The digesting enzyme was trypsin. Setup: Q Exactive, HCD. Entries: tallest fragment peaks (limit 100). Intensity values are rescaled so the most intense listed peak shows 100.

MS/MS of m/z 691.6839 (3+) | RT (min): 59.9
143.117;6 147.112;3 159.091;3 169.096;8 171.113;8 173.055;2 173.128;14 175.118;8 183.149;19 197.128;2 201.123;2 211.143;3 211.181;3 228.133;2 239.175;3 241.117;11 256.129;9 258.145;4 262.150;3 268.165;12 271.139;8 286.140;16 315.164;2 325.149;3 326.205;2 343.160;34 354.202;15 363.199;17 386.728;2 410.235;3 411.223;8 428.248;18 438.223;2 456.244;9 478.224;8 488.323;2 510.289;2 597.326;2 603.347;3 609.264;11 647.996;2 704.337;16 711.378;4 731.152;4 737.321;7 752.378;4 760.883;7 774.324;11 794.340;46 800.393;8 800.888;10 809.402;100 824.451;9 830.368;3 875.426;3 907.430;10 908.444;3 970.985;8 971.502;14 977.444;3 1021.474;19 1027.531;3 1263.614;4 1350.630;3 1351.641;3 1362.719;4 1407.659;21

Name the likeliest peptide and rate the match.
DGLGLPIGSK[+114.0429]NLGQMDTSR
Estimated confidence: 99%
Lower-ranked matches: nothing close

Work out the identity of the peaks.
y1	175.118
y2	262.150
y3	363.199
y4	478.224
y5	609.264
y6	737.321
y7	794.340
y8	907.430
y9	1021.474
y10	1263.614
y11	1350.630
y12	1407.659
y12^2	704.337
y13^2	760.883
y14^2	809.402
b2	173.055
b3	286.140
b4	343.160
b5	456.244
y14-H2O^2	800.393
y14-NH3^2	800.888
y18-NH3^2	970.985
b4-H2O	325.149
a3	258.145
a4	315.164
a5	428.248
int. GL-CO	143.117
int. GL	171.113
int. LP-CO	183.149
int. LP	211.143
int. NL	228.133
int. GLP	268.165
int. PIGSK[+114.0429]N	711.378
y11 M+1	1351.641